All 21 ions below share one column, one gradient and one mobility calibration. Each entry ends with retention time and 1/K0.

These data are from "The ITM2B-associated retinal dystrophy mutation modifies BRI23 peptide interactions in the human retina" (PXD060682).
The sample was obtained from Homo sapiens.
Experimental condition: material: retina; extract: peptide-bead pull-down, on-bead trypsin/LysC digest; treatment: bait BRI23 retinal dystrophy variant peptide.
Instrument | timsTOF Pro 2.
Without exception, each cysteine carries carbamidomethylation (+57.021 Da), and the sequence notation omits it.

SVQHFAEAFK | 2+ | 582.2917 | 17.9 min | 0.941
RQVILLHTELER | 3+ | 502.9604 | 20.2 min | 0.841
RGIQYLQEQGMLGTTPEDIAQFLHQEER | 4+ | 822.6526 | 41.2 min | 1.041
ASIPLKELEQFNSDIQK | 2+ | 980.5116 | 35.1 min | 1.209
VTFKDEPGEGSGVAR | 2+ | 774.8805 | 12.5 min | 1.035
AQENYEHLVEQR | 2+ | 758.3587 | 16.2 min | 1.059
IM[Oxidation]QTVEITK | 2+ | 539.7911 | 12.9 min | 0.865
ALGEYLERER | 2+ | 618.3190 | 17.8 min | 0.958
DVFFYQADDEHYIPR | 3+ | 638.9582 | 32.4 min | 0.942
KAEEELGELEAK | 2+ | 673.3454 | 15.1 min | 0.982
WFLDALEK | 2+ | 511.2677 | 37.5 min | 0.858
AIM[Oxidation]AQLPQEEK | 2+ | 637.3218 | 20.1 min | 0.942
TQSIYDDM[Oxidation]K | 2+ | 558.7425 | 15.6 min | 0.879
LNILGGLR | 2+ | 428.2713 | 31.9 min | 0.797
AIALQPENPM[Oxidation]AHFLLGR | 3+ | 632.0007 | 40.6 min | 0.877
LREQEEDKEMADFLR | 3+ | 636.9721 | 24.6 min | 0.901
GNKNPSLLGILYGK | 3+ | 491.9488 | 34.9 min | 0.814
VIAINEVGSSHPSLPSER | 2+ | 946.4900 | 24.0 min | 1.220
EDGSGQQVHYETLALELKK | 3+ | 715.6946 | 27.4 min | 0.958
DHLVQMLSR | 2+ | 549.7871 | 20.7 min | 0.899
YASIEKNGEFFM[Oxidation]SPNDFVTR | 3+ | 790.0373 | 35.5 min | 0.936